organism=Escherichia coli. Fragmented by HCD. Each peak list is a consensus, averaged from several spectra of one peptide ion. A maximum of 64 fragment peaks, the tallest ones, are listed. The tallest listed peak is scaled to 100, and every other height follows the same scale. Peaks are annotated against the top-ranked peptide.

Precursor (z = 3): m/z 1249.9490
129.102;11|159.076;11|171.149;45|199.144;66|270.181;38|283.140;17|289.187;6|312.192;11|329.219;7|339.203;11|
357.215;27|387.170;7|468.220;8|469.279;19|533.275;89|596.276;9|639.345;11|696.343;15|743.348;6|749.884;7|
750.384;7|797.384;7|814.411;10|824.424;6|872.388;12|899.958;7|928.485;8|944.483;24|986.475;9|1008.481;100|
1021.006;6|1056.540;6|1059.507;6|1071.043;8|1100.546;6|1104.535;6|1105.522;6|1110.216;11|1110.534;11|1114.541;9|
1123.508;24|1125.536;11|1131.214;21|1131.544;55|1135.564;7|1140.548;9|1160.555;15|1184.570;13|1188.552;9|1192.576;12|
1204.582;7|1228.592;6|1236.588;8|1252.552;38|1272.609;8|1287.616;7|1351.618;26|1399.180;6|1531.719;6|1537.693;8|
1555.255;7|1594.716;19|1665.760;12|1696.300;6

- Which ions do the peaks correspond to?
  y1-H2O = 129.102; internal AS = 159.076; a2 = 171.149; b2 = 199.144; b3 = 270.181; internal PGQ = 283.140; y3 = 289.187; a4 = 329.219; b4-H2O = 339.203; b4 = 357.215; internal PM[+15.9949]AA = 387.170; internal PGQGQ = 468.220; y5-CH4SO = 469.279; y5 = 533.275; internal PGQGQQ = 596.276; b7 = 639.345; y7 = 797.384; b9 = 824.424; y9-CH4SO = 944.483; y9 = 1008.481; y10-CH4SO = 1059.507; y20++ = 1104.535; y10 = 1123.508; y21-NH3++ = 1131.544; y11-CH4SO = 1188.552; b12 = 1228.592; y11 = 1252.552; y12-CH4SO = 1287.616; y12 = 1351.618; y13 = 1537.693; y28++ = 1555.255; y14 = 1594.716; y15 = 1665.760; y31++ = 1696.300

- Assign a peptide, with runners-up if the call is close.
  VVASPGQGQQFEIQASKVEVAGWVEDPNTYPM[+15.9949]AAK (0.99)